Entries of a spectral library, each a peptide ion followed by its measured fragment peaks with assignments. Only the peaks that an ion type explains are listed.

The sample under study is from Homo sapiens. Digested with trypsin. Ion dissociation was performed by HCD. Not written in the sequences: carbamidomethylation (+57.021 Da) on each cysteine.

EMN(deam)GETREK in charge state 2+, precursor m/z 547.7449
102.056	130 a(1)
104.054	103 imm(M)
112.088	41 imm(R-NH3)
129.103	153 y(1)-H2O
130.087	99 y(1)-NH3
147.114	150 y(1)
173.056	36 N(deam)G internal
187.072	74 GE internal
233.096	501 a(2)
243.081	285 b(2)-H2O
247.076	33 MN(deam) internal
258.144	49 y(2)-H2O
261.092	66 b(2)
276.157	38 y(2)
302.100	56 N(deam)GE internal
351.186	44 y(6)-H2O^2
358.108	179 b(3)-H2O
360.189	374 y(6)^2
408.698	57 y(7)-H2O^2
415.130	89 b(4)-H2O
417.703	260 y(7)^2
432.260	73 y(3)
483.223	210 y(8)^2
515.298	62 y(4)-H2O
533.307	442 y(4)
538.740	999 parent-H2O^2
644.339	34 y(5)-H2O
662.351	135 y(5)
701.355	50 y(6)-H2O
719.371	548 y(6)
801.326	46 b(7)-H2O
816.388	59 y(7)-H2O
817.378	78 y(7)-NH3
834.399	815 y(7)
930.361	61 b(8)-H2O
948.375	63 b(8)
965.436	46 y(8)
Confidence: 99%

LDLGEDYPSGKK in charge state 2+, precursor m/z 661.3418
102.056	114 imm(E)
129.103	655 y(1)-H2O
130.087	173 y(1)-NH3
136.077	112 imm(Y)
147.114	244 y(1)
171.114	101 LG internal
186.125	79 GK internal
187.073	78 GE internal
201.124	475 a(2)
229.119	468 b(2)
286.141	78 DLG internal
302.099	94 GED internal
370.212	271 PSGK internal
415.184	104 DLGE internal
419.262	69 y(4)
490.740	137 y(9)^2
516.316	569 y(5)
547.283	399 y(10)^2
604.795	221 y(11)^2
679.381	385 y(6)
794.407	287 y(7)
923.445	190 y(8)
962.455	103 y(9)-H2O
980.472	999 y(9)
1093.557	287 y(10)
1208.586	156 y(11)
Confidence: 99%

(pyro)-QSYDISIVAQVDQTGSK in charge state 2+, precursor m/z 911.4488
129.103	19 y(1)-H2O
130.087	16 y(1)-NH3
136.076	181 imm(Y)
147.113	20 y(1)
201.124	86 IS internal
228.135	34 QV internal
234.145	18 y(2)
279.098	105 YD internal
291.167	78 y(3)
299.173	34 VAQ internal
334.141	17 a(3)
344.124	46 b(3)-H2O
362.135	123 b(3)
392.215	129 y(4)
449.167	63 a(4)
459.149	21 b(4)-H2O
477.163	999 b(4)
502.262	35 y(5)-H2O
503.247	58 y(5)-NH3
520.275	120 y(5)
562.252	255 a(5)
590.247	367 b(5)
635.302	298 y(6)
659.268	564 b(6)-H2O
677.280	236 b(6)
734.369	191 y(7)
772.352	238 b(7)-H2O
790.361	19 b(7)
844.417	55 y(8)-H2O
845.408	100 y(8)-NH3
862.429	264 y(8)
889.434	80 b(8)
916.445	36 y(9)-NH3
933.466	742 y(9)
1015.509	59 y(10)-NH3
1032.534	783 y(10)
1145.624	229 y(11)
1215.623	47 y(12)-NH3
1232.651	524 y(12)
Confidence: 99%

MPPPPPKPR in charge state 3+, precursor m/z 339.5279
104.053	999 imm(M)
158.093	26 y(1)-NH3
167.118	153 PP-CO internal
175.119	289 y(1)
195.113	238 PP internal
201.105	109 a(2)
229.101	25 b(2)
249.163	85 y(4)^2
255.145	27 y(2)-NH3
272.172	313 y(2)
295.849	140 y(8)^3
297.691	518 y(5)^2
326.155	24 b(3)
346.216	678 y(6)^2
389.217	35 PPPP internal
394.743	637 y(7)^2
400.266	43 y(3)
443.272	111 y(8)^2
497.320	483 y(4)
594.374	504 y(5)
691.431	496 y(6)
788.477	100 y(7)
Confidence: 99%

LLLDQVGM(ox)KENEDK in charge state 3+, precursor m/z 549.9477
129.102	318 y(1)-H2O
130.087	51 y(1)-NH3
147.113	210 y(1)
199.181	999 a(2)
227.175	378 b(2)
229.118	57 LD internal
244.093	181 DQ internal
258.146	124 KE internal
262.140	198 y(2)
357.177	216 LDQ internal
483.711	48 y(8)^2
505.225	95 y(4)
533.244	29 y(9)^2
588.271	116 y(10)-H2O^2
588.764	218 y(10)-NH3^2
597.280	135 y(10)^2
622.791	151 y(11)-CH4SO^2
634.268	109 y(5)
654.792	416 y(11)^2
679.331	455 y(12)-CH4SO^2
702.333	37 y(12)-H2O^2
702.818	50 y(12)-NH3^2
711.331	790 y(12)^2
735.875	146 y(13)-CH4SO^2
762.367	41 y(6)
767.870	180 y(13)^2
768.373	208 y(13)^2 M+1
902.422	255 y(8)-CH4SO
966.419	351 y(8)
1065.485	140 y(9)
Confidence: 99%